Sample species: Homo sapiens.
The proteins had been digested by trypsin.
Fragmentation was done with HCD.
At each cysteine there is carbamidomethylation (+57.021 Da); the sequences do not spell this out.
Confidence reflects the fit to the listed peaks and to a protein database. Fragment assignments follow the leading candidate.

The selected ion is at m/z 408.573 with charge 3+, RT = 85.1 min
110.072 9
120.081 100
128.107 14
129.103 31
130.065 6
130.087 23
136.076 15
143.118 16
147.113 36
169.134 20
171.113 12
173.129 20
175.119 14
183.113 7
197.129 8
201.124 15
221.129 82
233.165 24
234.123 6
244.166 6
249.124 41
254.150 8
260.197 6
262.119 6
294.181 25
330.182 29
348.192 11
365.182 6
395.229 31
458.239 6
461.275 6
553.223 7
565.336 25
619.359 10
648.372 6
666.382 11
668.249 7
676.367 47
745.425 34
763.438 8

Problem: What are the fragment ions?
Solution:
| m/z | ion |
|---|---|
| 147.113 | y1 |
| 294.181 | y2 |
| 395.229 | y3 |
| 565.336 | y5 |
| 666.382 | y6 |
| 763.438 | y7 |
| 201.124 | b2 |
| 348.192 | b3 |
| 461.275 | b4 |
| 129.103 | y1-H2O |
| 130.087 | y1-NH3 |
| 648.372 | y6-H2O |
| 745.425 | y7-H2O |
| 183.113 | b2-H2O |
| 330.182 | b3-H2O |
| 173.129 | a2 |
| 143.118 | internal GI-CO |
| 171.113 | internal GI |
| 221.129 | internal TF-CO |
| 249.124 | internal TF |
| 120.081 | Imm-F |

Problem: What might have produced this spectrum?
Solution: VTFLPTGITFK - very strong, 99%

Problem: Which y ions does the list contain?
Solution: y1, y2, y3, y5, y6 and y7.

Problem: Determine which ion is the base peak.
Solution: m/z 120.081, ion Imm-F, the immonium ion of phenylalanine.

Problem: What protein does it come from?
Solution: Junctional adhesion molecule A (F11R, Q9Y624), residues 87 to 97.